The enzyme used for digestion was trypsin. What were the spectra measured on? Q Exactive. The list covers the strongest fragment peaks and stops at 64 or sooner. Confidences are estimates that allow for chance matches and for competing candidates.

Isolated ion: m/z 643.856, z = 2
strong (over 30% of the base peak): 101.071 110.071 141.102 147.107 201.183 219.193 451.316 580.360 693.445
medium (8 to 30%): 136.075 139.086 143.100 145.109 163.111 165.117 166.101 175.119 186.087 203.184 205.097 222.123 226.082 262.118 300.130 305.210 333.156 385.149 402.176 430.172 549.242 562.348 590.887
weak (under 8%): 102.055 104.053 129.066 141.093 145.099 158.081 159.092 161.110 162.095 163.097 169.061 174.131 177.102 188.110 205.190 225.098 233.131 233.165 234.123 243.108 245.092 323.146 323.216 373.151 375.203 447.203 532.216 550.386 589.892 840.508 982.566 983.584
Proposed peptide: FGQNFLEK[iTRAQ8plex]
ID confidence: secure
Formula: C53[13C]7H91N14[15N]O16 | Matched intensity: 33% | Backbone bonds with an ion: 6 of 7 | Order not fixed by the main ion series: F1-G2
Assignments: {"y(1)": 451.316, "y(2)": 580.360, "y(3)": 693.445, "y(4)": 840.508, "b(2)": 205.097, "b(3)": 333.156, "b(4)": 447.203, "y(2)-H2O": 562.348, "b(4)-NH3": 430.172, "a(2)": 177.102, "internal GQN": 300.130, "internal NFL": 375.203, "imm Q": 101.071, "imm E": 102.055, "cleaved tag": 305.210}